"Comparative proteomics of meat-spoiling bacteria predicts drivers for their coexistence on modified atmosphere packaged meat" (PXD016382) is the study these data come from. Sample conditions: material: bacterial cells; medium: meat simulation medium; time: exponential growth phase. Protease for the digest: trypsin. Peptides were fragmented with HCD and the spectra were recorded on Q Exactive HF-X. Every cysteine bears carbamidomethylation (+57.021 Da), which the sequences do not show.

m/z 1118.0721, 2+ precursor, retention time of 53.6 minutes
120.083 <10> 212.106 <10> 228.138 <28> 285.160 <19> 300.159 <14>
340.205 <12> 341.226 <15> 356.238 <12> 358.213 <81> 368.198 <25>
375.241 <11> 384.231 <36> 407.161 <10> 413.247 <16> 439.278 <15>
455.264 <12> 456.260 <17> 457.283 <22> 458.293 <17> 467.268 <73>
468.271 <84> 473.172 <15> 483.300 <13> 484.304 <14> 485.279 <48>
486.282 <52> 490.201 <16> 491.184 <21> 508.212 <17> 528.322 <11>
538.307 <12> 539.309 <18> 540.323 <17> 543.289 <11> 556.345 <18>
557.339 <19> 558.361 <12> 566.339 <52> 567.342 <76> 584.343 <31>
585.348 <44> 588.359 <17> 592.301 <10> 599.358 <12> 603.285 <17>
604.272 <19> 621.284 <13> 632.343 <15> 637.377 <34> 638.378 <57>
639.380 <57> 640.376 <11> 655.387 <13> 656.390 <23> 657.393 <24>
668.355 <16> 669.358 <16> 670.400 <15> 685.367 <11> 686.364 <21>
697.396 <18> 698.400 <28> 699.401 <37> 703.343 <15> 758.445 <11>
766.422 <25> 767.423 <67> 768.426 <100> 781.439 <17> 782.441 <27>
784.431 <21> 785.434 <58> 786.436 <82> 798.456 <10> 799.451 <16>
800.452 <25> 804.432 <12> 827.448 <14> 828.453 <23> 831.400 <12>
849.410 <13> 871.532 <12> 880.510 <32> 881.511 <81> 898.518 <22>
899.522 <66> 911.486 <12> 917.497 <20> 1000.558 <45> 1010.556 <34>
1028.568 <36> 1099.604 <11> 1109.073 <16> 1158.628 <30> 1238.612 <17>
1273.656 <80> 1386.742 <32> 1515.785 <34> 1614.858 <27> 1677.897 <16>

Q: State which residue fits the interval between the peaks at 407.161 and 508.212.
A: Spacing 101.051 -> threonine (T), residue mass 101.048.

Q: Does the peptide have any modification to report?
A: Yes, deamidation on N9.

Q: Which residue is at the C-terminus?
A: Arginine, written R.

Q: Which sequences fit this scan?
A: QYDTIVEIN[Deamidated]GTPVTDNVSLR, high, 99%

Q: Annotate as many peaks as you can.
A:
ion	m/z
y3	375.241
y5	588.359
y7	804.432
y9	1000.558
y11	1158.628
y12	1273.656
y13	1386.742
y14	1515.785
y15	1614.858
b3	407.161
b4	508.212
b7	849.410
y3-NH3	358.213
y4-NH3	457.283
y6-H2O	685.367
b4-H2O	490.201
b4-NH3	491.184
b5-H2O	603.285
b5-NH3	604.272
b6-NH3	703.343
b7-H2O	831.400
parent-H2O++	1109.073

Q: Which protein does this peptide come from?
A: Serine protease (CKN69_02795, A0A2R8A4C0, Carnobacterium divergens), residues 423 to 442 (not unique: other genes encoding it, 1).

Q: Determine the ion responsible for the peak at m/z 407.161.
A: m/z 407.161: b3, the first 3 residues (QYD), charge 1+.